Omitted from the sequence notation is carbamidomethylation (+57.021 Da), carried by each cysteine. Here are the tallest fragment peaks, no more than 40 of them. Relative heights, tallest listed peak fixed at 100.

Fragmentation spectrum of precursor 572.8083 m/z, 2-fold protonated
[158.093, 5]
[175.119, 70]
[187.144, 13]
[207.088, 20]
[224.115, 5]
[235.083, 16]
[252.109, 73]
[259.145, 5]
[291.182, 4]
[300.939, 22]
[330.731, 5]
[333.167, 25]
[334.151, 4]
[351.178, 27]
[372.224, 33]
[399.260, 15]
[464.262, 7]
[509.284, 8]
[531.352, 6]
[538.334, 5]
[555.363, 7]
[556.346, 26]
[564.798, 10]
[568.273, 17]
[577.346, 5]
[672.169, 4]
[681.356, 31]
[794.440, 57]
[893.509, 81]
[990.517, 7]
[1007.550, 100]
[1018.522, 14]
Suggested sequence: HNVLLYTER
Chance of being right: 99%
Monoisotopic mass: 1143.6037 Da
Error: -1.4 ppm
Explained intensity: 73%
Neutral mass: 1143.602 Da
Stretches of unproven order: Y6-E8
Ion assignments: 1007.550 -> y8; 893.509 -> y7; 252.109 -> b2; 175.119 -> y1; 794.440 -> y6; 681.356 -> y5; 351.178 -> b3; 333.167 -> b3-H2O; 568.273 -> y4; 235.083 -> b2-NH3; 990.517 -> y8-NH3; 464.262 -> b4; 224.115 -> a2; 577.346 -> b5; 158.093 -> y1-NH3; 334.151 -> b3-NH3

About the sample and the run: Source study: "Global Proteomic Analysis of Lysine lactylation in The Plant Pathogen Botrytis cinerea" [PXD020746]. Proteome-wide survey of lysine lactylation in the necrotrophic plant pathogen Botrytis cinerea. Mycelial proteins from a pooled set of cultures were digested, lactylated peptides were enriched with a pan anti-lactyllysine antibody and identified by LC-MS/MS; there is no comparison between conditions. Conditions of this sample: organism: Botrytis cinerea; strain: B05.10; material: mycelium; genotype: wild type; medium: YEPD; extract: anti-lactyllysine enriched tryptic peptides. For digestion, trypsin was used. Mass spectrometer Q Exactive HF, fragmentation HCD.